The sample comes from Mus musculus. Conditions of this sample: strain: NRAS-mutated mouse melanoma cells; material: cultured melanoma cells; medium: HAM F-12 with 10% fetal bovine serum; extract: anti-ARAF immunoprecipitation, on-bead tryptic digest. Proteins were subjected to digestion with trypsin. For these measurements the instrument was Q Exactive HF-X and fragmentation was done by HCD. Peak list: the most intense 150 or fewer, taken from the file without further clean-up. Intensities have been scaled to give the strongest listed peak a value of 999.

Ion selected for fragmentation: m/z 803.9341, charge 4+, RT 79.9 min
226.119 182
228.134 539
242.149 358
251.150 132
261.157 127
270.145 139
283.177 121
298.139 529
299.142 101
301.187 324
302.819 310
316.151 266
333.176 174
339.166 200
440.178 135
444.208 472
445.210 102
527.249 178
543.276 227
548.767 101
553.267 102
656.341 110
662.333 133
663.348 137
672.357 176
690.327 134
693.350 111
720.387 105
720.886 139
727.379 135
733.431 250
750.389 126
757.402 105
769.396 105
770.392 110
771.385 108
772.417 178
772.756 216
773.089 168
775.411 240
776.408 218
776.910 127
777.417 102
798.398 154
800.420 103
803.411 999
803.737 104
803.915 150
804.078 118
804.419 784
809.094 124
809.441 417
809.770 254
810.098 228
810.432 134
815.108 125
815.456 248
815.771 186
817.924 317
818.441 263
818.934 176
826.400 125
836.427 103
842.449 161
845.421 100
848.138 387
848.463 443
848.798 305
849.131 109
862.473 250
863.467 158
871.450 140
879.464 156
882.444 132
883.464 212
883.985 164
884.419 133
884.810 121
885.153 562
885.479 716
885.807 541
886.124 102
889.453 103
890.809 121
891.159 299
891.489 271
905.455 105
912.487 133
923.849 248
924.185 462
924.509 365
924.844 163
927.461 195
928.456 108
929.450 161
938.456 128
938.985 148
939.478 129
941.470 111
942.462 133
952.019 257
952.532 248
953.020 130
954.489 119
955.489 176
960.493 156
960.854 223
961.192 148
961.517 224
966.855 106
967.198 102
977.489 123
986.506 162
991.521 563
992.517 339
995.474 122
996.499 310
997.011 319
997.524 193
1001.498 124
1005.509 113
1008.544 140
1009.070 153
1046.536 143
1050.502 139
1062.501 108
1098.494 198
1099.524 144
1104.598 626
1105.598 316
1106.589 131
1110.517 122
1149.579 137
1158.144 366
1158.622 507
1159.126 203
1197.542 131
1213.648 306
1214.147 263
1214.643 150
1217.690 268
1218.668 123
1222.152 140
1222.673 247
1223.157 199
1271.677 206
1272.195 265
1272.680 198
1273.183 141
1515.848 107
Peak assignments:
mz,ion
301.19,y3 +PGK
733.43,y6 +YRL
862.47,y7 +E
991.52,y8 +E
1104.60,y9 +L
1217.69,y10 +L
1515.85,y13 +GQL
952.02,y16²⁺ +HHL
1158.14,y20²⁺
772.42,y20³⁺
1222.15,y21²⁺ +Q
815.11,y21³⁺
1271.68,y22²⁺ +V
848.14,y22³⁺
890.81,y23³⁺ +Q
923.85,y24³⁺ +V
316.15,b3 +DSL
444.21,b4 +Q
543.28,b5 +V
770.39,b7 +QV
955.49,b9 +QG
283.18,y3-H2O
1213.65,y21-NH3²⁺
298.14,b3-H2O
938.46,b9-NH3
1046.54,b19-NH3²⁺
299.14,b3-H2O isotope
445.21,b4 isotope
772.76,y20³⁺ isotope
773.09,y20³⁺ 2nd isotope
924.19,y24³⁺ isotope
992.52,y8 isotope
1105.60,y9 isotope
1214.15,y21-NH3²⁺ isotope
1214.64,y21-NH3²⁺ 2nd isotope
Possible identities:
  DSLQVQVQGNQIHHLGQLLLEEYRLPGK: secure
Modifications: none; Molecular formula: C142H230N42O43; Calculated monoisotopic mass: 3211.7102 Da; Precursor error: -0.9 ppm; Explained intensity: 28%; Source protein: Eukaryotic translation initiation factor 2D (Eif2d, Q61211); Protein positions: 529-556; Neutral mass: 3211.707 Da